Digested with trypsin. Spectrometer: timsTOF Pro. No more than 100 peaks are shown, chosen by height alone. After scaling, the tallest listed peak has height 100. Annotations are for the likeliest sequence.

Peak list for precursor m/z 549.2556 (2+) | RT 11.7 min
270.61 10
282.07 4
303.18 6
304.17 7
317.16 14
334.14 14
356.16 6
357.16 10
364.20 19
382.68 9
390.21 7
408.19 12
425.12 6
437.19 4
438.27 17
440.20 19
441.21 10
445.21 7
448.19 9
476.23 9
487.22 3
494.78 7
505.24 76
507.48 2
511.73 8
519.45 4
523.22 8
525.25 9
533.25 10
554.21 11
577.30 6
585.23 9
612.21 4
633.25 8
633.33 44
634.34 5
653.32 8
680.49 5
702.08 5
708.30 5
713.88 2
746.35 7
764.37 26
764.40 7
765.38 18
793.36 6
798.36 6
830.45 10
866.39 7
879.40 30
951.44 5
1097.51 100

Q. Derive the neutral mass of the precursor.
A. Neutral mass = 2 × (m/z − 1.00728) = 1096.497 Da.

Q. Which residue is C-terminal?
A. It is arginine (R).

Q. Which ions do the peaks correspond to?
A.
303.18 y3
317.16 y6++
334.14 b3
382.68 y7++
390.21 y4
440.20 y8++
487.22 y5-H2O
505.24 y5
633.33 y6
708.30 b6
746.35 y7-H2O
764.37 y7
765.38 y7 13C
879.40 y8

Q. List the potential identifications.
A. FADMKN[Deamidated]SAGR, probability 99%

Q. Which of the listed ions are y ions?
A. y3, y4, y5, y6, y7 and y8.

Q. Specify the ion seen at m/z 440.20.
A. The m/z 440.20 peak is y8++, meaning the last 8 residues (DMKNSAGR), charge 2+.

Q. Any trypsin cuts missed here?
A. Missed after K5; count 1.